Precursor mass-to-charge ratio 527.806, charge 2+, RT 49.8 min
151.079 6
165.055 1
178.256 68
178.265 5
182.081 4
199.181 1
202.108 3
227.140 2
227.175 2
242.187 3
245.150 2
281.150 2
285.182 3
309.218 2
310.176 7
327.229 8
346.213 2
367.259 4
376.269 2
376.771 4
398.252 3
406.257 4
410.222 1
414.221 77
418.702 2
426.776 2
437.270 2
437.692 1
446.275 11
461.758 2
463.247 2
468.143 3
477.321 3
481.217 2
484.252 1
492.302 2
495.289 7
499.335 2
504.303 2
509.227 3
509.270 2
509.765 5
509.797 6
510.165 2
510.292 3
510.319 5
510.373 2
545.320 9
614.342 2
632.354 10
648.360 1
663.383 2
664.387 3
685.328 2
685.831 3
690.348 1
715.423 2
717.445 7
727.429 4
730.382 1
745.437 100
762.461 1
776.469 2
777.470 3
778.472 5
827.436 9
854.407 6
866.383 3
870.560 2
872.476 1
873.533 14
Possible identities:
* GRIAFSLKY (high, 99%)
PTMs: none
Formula: C50H79N13O12
Share of listed intensity explained: 34%
Cleavages seen: 5 of 8
Source protein: Synaptotagmin-like protein 4 (SYTL4, Q96C24)
Species: Homo sapiens
Observed mass: 1053.597 Da
Ion assignments:
m/z 182.08: y1
m/z 310.18: y2
m/z 398.25: b4
m/z 437.27: b8++
m/z 510.29: y4
m/z 545.32: b5
m/z 614.34: b6-H2O
m/z 632.35: b6
m/z 717.45: a7
m/z 727.43: b7-H2O
m/z 745.44: b7
m/z 873.53: b8

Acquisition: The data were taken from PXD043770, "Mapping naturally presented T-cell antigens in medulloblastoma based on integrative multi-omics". Sample species: Homo sapiens. Experimental condition: material: brain tumor tissue; clinical group: medulloblastoma; extract: HLA class I immunoprecipitation (W6/32). No protease was used to prepare these peptides. The mass spectrometer used was Orbitrap Fusion Lumos, with CID as the fragmentation method.